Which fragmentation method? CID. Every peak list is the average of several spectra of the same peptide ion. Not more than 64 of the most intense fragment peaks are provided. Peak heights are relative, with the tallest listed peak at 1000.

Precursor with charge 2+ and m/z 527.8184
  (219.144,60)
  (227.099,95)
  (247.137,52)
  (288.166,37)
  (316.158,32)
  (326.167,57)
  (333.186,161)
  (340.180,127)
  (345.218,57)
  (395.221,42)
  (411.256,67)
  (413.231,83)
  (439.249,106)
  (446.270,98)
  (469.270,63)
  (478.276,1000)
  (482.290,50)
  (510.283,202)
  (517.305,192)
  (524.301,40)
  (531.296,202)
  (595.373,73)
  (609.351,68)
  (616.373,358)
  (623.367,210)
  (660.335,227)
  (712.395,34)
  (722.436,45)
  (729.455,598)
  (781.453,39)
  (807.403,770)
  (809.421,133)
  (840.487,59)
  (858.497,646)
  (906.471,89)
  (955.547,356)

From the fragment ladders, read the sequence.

The precursor ion (m/z 527.8184, charge 2+) has a neutral mass of 1053.622 Da.

In the y series, reading runs from the C-terminus and begins at water plus a proton (19.018):
y2 333.186: +314.168 = a mass that would fit K + W
y3 446.270: +113.084 = L/I
y4 517.305: +71.035 = A
y5 616.373: +99.068 = V
y6 729.455: +113.082 = L/I
y7 858.497: +129.042 = E
y8 955.547: +97.050 = P
Whole peptide (MH+) minus the last y ion: 99.08 = V

The b series goes from the N-terminus, and its starting value is a proton (1.007):
b? 326.167: +325.160 = a stretch of undetermined residues
b? 439.249: +113.082 = L/I
b? 609.351: +170.102 = a mass that would fit A + V, or G + L/I
b? 722.436: +113.085 = L/I
Remainder from the last b ion to MH+ minus water: 314.18 = a mass that would fit K + W

So far the sequence reads VPELVAL[gap 314.168], with masses in place of the unread parts. Read L as L or I.

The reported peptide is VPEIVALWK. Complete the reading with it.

The gap of 314.168 is WK, calculated 314.174.
Calculated mass 1053.622 Da; observed 1053.622 Da.

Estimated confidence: firm, 99%
Matched peaks:
227.099	int. PE
316.158	y(2)-NH3
326.167	b(3)
333.186	y(2)
340.180	int. PEI
411.256	a(4)
413.231	int. EIVA
439.249	b(4)
446.270	y(3)
469.270	y(8)-H2O 2+
478.276	y(8) 2+
510.283	int. PEIVA
517.305	y(4)
609.351	b(6)
616.373	y(5)
623.367	int. PEIVAL
722.436	b(7)
729.455	y(6)
840.487	y(7)-H2O
858.497	y(7)
955.547	y(8)